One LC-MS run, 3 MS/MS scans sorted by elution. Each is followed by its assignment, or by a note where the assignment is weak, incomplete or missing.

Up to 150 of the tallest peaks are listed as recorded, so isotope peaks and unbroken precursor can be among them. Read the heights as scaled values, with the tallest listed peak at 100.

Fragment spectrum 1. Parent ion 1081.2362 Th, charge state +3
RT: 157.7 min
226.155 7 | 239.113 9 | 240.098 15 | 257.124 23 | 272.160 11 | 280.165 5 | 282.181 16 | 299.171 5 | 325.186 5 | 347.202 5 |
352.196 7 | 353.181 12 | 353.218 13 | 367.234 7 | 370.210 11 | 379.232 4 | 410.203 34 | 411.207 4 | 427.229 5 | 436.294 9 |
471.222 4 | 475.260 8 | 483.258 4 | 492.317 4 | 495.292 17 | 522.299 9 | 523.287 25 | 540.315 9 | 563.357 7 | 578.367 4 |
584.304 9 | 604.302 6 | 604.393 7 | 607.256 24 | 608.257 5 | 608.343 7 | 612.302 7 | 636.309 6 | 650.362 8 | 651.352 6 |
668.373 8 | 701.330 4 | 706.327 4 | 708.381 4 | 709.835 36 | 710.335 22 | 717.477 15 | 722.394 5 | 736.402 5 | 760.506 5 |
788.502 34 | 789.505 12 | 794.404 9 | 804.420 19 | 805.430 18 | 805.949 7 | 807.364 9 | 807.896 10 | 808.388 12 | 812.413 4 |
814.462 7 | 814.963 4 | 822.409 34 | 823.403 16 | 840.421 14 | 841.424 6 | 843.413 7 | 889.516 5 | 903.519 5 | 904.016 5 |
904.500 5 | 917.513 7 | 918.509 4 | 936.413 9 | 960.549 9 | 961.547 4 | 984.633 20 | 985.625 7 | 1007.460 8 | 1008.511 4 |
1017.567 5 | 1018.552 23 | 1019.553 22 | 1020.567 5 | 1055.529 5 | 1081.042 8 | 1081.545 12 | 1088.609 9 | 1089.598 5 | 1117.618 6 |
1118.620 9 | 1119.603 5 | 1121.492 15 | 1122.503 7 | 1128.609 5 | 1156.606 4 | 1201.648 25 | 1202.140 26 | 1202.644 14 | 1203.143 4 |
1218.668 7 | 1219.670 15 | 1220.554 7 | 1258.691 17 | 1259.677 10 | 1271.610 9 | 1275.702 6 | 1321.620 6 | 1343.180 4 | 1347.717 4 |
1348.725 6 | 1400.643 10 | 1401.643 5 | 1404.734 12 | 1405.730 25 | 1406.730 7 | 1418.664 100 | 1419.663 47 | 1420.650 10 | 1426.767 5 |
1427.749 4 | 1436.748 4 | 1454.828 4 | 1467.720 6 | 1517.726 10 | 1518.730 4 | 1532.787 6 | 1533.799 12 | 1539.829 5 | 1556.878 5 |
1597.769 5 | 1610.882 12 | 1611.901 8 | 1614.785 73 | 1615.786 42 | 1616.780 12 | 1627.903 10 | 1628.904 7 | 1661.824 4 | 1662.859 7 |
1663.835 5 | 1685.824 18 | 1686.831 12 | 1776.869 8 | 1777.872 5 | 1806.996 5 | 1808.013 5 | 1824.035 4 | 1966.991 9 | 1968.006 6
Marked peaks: none
Putative peptide: no peptide assigned

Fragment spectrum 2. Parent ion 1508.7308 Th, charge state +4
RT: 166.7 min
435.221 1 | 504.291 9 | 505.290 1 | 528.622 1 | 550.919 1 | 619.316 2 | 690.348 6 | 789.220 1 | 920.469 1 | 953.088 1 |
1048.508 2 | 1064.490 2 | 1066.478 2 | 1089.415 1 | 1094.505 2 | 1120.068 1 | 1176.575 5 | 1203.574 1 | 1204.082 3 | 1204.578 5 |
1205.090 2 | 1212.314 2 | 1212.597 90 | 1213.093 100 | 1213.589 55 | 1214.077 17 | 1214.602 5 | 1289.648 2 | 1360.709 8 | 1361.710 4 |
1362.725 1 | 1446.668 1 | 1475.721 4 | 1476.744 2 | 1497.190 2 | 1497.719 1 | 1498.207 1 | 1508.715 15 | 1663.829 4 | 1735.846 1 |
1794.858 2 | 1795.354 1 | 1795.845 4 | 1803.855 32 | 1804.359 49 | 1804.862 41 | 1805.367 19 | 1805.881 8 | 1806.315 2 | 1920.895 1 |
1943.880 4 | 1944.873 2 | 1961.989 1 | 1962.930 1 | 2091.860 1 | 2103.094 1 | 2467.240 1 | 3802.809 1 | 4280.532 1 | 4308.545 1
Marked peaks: none
Putative peptide: no confident match

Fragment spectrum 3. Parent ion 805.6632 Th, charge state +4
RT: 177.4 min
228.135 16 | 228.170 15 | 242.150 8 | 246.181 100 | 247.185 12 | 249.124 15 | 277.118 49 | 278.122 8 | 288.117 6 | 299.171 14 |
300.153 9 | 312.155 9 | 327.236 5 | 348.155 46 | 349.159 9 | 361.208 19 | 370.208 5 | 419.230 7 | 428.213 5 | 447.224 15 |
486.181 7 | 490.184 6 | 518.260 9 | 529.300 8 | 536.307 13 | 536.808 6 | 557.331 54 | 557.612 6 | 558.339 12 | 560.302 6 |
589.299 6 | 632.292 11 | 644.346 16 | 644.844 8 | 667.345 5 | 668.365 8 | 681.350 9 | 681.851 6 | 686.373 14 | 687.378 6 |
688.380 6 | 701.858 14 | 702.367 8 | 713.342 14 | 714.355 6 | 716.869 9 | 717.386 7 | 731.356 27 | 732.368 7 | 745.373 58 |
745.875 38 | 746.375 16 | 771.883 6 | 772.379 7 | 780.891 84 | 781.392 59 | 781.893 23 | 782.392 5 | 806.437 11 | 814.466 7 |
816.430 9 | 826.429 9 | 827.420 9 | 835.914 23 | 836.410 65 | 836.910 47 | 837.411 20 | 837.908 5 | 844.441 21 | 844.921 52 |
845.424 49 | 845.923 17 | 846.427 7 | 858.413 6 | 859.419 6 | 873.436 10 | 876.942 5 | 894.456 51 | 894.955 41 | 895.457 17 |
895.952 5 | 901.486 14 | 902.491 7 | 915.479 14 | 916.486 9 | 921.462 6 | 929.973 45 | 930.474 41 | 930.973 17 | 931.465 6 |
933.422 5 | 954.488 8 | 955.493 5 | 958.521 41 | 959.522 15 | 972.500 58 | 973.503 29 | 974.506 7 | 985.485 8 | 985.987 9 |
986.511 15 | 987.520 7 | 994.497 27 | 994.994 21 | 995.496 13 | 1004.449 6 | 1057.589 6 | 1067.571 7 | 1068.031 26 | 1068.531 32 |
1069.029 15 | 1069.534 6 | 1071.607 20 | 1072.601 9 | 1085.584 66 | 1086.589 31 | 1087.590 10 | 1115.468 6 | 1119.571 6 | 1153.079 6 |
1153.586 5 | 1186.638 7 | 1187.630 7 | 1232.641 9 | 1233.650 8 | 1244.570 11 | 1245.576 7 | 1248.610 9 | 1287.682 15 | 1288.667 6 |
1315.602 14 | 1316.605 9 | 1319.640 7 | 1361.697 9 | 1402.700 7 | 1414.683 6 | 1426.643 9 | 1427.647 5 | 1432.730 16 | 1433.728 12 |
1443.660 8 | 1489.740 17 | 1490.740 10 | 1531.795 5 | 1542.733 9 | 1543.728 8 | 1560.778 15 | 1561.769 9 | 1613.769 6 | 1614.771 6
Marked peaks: none
Putative peptide: unidentified

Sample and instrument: The biological source of the sample is Phormidium sp. OSCR. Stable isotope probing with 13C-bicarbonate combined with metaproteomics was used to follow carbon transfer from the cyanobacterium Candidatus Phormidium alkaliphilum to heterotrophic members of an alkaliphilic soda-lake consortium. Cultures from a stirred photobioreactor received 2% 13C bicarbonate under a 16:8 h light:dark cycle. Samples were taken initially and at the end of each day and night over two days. Recorded for this sample: material: cell pellet; treatment: 13C-bicarbonate (2% 13C); setting: stirred photobioreactor, 16:8 h light:dark. The enzyme used for digestion was trypsin. Fragment spectra were generated by HCD and measured on Q Exactive.